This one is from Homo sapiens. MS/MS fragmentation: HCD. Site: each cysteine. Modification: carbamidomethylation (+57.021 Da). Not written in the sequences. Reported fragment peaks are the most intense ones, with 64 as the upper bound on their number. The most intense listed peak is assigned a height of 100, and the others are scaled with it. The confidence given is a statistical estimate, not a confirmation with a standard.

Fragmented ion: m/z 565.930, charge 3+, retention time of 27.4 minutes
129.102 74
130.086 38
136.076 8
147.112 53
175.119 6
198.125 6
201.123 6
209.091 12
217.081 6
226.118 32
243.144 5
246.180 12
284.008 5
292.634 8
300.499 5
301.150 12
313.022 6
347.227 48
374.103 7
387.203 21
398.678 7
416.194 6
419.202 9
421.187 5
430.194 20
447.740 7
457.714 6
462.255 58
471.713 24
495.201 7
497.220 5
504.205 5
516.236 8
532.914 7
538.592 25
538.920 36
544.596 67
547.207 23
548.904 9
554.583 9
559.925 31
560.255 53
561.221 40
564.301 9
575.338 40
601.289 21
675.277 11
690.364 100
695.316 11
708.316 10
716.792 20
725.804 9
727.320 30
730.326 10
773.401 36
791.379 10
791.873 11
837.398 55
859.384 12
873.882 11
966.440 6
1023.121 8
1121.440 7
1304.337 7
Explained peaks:
y1	147.112
y2	246.180
y3	347.227
y4	462.255
y5	575.338
y6	690.364
y7	837.398
y7 2+	419.202
y8	966.440
y12 2+	727.320
b2	243.144
b5	601.289
b5 2+	301.150
b6	730.326
b7	859.384
b7 2+	430.194
b9	1121.440
b9 2+	561.221
b11 2+	675.277
b12 2+	725.804
y1-H2O	129.102
y1-NH3	130.086
y7-CH4SO	773.401
y7-CH4SO 2+	387.203
y12-CH4SO 2+	695.316
b2-NH3	226.118
b5-NH3 2+	292.634
b7-H2O 2+	421.187
b8-NH3 2+	495.201
b12-H2O 2+	716.792
precursor-CH4SO 3+	544.596
precursor-H2O 3+	559.925
precursor-NH3 3+	560.255
internal TV	201.123
internal DT	217.081
Match: NKKDDEEM[Oxidation]DIDTVK
Posterior probability: 99%
Calculated monoisotopic mass: 1694.7669 Da; Explained intensity: 77%; Protein: Snurportin-1 (SNUPN, O95149); Taxon: Homo sapiens; Precursor neutral mass: 1694.768 Da; Order not shown by the fragments: N1-K2, K3-D5